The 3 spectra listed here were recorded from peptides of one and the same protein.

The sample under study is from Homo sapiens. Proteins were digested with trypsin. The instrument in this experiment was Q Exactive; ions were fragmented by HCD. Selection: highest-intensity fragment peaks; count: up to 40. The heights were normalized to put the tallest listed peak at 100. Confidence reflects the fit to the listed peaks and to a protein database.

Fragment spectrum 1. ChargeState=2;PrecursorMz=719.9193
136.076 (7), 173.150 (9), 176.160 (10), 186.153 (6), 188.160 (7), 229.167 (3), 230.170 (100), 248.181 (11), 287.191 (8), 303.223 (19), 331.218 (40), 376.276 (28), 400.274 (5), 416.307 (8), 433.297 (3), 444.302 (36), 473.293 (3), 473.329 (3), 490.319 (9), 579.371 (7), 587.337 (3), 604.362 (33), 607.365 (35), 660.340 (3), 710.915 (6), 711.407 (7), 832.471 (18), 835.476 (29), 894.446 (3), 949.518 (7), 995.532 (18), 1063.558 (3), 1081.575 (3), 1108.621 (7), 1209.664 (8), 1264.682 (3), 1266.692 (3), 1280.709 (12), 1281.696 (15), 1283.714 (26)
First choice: [+229.1629]-TLYLDNNK[+229.1629]
P(correct): 99%
What each peak is:
whole tag	230.170
b1	331.218
b2	444.302
b3	607.365
y3	604.362
b5	835.476
y1	376.276
a1	303.223
y6	995.532
y5	832.471
y2	490.319
a2	416.307
y7	1108.621
b6	949.518
prec-NH3^2+	711.407
a3	579.371
imm. Y	136.076
prec-H2O^2+	710.915
y3-NH3	587.337
b7	1063.558
y2-NH3	473.293

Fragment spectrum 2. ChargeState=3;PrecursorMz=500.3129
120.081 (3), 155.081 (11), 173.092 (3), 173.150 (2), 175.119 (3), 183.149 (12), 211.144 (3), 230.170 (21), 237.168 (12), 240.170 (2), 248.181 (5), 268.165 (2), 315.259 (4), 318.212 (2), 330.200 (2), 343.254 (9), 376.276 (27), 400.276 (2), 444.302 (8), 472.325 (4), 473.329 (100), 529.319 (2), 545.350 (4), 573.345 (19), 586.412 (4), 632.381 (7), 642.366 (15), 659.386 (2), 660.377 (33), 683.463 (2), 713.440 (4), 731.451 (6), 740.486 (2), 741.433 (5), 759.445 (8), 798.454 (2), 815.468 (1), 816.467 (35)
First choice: [+229.1629]-LTESVGPLPK[+229.1629]
P(correct): 99%
What each peak is:
y2	473.329
b6	816.467
b4	660.377
y1	376.276
whole tag	230.170
b3	573.345
b4-H2O	642.366
y2^2+	237.168
internal PL-CO	183.149
internal GP	155.081
b1	343.254
b5	759.445
b2	444.302
a4	632.381
a5	731.451
b5-H2O	741.433
a1	315.259
a3	545.350
y3	586.412
internal PL	211.144
y4	683.463
b6-H2O	798.454
y5	740.486
internal GPL	268.165

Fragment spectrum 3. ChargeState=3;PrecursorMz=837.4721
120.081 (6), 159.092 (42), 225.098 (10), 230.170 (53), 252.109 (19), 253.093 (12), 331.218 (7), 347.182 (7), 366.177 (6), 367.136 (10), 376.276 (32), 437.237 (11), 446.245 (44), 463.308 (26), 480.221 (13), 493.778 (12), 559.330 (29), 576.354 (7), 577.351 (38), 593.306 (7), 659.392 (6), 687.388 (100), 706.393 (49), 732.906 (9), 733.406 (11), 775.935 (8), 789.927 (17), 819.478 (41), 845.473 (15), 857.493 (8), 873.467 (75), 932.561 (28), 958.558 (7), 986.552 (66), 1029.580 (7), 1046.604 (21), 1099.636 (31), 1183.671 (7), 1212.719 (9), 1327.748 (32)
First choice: [+229.1629]-TDLQWLILDHNLLENSK[+229.1629]
P(correct): 99%
What each peak is:
b4	687.388
b5	873.467
b6	986.552
whole tag	230.170
y4	706.393
b2	446.245
imm. W	159.092
y5	819.478
y3	577.351
b9	1327.748
y1	376.276
b7	1099.636
b3	559.330
y6	932.561
y2	463.308
y7	1046.604
internal HN	252.109
b11^2+	789.927
a5	845.473
internal LDHN	480.221
internal DH	253.093
b10^2+ isotope	733.406
internal DH-CO	225.098
internal DHN	367.136
b10^2+	732.906
b8	1212.719
y8	1183.671
a6	958.558
b1	331.218
y7-NH3	1029.580
internal LDH	366.177
a4	659.392

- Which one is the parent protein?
  Lumican (LUM, P51884).

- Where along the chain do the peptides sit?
  TDLQWLILDHNLLENSK (90-106), LTESVGPLPK (128-137), TLYLDNNK (209-216).

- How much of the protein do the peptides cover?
  Coverage 10% (35/338 residues).